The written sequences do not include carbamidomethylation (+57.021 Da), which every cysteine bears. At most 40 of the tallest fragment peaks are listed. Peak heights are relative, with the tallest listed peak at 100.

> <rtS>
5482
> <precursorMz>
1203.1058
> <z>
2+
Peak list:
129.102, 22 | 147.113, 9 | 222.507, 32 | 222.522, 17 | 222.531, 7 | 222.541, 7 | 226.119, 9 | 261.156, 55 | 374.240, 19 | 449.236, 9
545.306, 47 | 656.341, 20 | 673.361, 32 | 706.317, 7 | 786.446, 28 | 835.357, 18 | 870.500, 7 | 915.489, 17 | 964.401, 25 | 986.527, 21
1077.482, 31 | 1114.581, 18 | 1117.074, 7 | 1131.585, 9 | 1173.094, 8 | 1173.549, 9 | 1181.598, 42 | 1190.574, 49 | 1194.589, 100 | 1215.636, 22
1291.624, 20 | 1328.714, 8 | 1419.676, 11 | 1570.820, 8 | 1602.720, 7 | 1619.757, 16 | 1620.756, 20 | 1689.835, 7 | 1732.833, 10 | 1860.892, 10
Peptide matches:
* (+43.01)-ERDVYEELLTQAEIQGNINK (confidence 99%)
Modifications: carbamylation on the N-terminus
Theoretical neutral mass: 2404.1870 Da
Intensity explained: 80%
Bonds covered: 15 of 19
Source protein: Ras GTPase-activating-like protein IQGAP1 (IQGAP1, P46940)
Protein's organism: Homo sapiens
Stretches of unproven order: R2-Y5, G16-N17
Explained peaks:
y1 147.113
y2 261.156
y3 374.240
y5 545.306
y6 673.361
y7 786.446
y8 915.489
y9 986.527
y10 1114.581
y11 1215.636
y12 1328.714
y19²⁺ 1117.074
b5 706.317
b6 835.357
b7 964.401
b8 1077.482
b9 1190.574
b10 1291.624
b11 1419.676
b13 1619.757
b14 1732.833
b15 1860.892
y1-H2O 129.102
y6-NH3 656.341
b9-NH3 1173.549
b13-NH3 1602.720
precursor-NH3²⁺ 1194.589
b13 M+1 1620.756

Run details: Sample: Homo sapiens. The sample: material: bladder tissue; method: LC-MS/MS, Q Exactive HF. Digestion of the proteins employed trypsin. Fragmentation mode: HCD.